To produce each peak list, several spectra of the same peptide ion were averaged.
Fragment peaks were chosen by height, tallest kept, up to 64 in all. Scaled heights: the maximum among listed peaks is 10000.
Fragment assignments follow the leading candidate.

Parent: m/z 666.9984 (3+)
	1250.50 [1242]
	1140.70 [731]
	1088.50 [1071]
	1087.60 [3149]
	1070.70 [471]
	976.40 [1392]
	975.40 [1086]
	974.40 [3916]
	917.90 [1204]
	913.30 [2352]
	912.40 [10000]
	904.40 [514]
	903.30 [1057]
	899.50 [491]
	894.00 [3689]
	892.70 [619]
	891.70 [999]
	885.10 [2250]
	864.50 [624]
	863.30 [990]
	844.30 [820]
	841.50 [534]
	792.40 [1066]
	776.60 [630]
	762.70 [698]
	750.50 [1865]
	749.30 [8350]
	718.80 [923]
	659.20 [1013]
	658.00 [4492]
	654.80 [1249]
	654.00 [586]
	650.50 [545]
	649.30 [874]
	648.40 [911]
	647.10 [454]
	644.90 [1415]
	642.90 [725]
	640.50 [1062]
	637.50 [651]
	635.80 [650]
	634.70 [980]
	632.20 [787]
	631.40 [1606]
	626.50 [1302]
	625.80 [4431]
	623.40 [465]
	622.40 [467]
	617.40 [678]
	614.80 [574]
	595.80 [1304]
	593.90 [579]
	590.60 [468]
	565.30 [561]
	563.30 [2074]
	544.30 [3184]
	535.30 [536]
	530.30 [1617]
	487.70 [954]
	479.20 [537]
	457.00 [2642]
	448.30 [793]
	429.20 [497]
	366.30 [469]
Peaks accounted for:
448.30	y(4)
563.30	y(5) +D
749.30	y(6) +W
912.40	y(7) +Y
634.70	y(10)^2 +QDI
844.30	y(14)^2
894.00	y(15)^2 +V
974.40	b(9)
487.70	b(9)^2
1087.60	b(10) +I
544.30	b(10)^2
625.80	b(11)^2 +Y
718.80	b(12)^2 +W
776.60	b(13)^2 +D
891.70	b(15)^2 +ET
885.10	y(15)-H2O^2
535.30	b(10)-H2O^2
917.90	b(16)-H2O^2
1250.50	b(11) or y(10)-H2O
913.30	y(7) 13C
975.40	b(9) 13C
1088.50	b(10) 13C
Match: VIVYNAAQDIYWDETAK, confident
Formula: C92H135N21O29 | Calculated monoisotopic mass: 1997.9735 Da | Intensity explained: 58% | Bonds covered: 9 of 16 | Protein: Uncharacterized protein C3D6.13c (SPBC3D6.13c, P87178)

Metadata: Organism of origin: Schizosaccharomyces pombe. The fragmentation method was CID. Fragment masses are of low resolution, good to about 0.5 m/z.